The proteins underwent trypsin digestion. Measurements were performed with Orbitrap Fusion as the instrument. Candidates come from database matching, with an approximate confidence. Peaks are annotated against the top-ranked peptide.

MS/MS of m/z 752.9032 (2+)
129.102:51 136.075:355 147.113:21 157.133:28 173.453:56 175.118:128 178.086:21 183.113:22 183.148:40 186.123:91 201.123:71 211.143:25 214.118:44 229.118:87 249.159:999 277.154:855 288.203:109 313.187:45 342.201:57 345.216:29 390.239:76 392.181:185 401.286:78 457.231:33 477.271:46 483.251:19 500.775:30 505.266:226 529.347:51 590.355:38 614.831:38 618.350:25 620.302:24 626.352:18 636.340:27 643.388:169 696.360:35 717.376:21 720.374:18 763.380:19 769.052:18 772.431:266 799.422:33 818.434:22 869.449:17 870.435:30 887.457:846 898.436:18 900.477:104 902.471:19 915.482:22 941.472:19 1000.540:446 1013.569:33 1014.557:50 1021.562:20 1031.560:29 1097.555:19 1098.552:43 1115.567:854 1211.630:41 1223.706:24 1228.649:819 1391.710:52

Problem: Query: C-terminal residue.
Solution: That is arginine (R).

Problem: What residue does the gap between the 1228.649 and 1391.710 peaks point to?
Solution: A residue mass of 163.063, that of tyrosine (Y), matches the observed gap of 163.061.

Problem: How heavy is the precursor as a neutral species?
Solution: Taking the proton mass 1.00728 off the m/z and then multiplying by 2 gives 1503.792 Da.

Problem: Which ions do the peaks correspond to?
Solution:
- y1, 175.118
- y2, 288.203
- y3, 401.286
- y4, 529.347
- y5, 643.388
- y6, 772.431
- y7, 887.457
- y8, 1000.540
- y8(2+), 500.775
- y9, 1115.567
- y10, 1228.649
- y10(2+), 614.831
- y11, 1391.710
- y11(2+), 696.360
- b2, 277.154
- b3, 390.239
- b4, 505.266
- b5, 618.350
- y7-18, 869.449
- y7-17, 870.435
- y9-18, 1097.555
- y9-17, 1098.552
- y10-17, 1211.630
- a2, 249.159
- a4, 477.271
- a5, 590.355
- internal LD-28, 201.123
- internal LD, 229.118
- internal LDI, 342.201
- internal YLD, 392.181
- internal LDID, 457.231
- imm. Y, 136.075

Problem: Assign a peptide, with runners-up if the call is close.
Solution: IYLDIDENQIIR
Probability correct: 0.99

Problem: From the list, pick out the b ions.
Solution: b2, b3, b4 and b5.

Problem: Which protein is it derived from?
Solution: Fe-S iron-sulfur cluster assembly protein, NifU family (nifU, C0CYL0, [Clostridium] asparagiforme), residues 39 to 50; the same sequence is also encoded elsewhere (other genes: 1).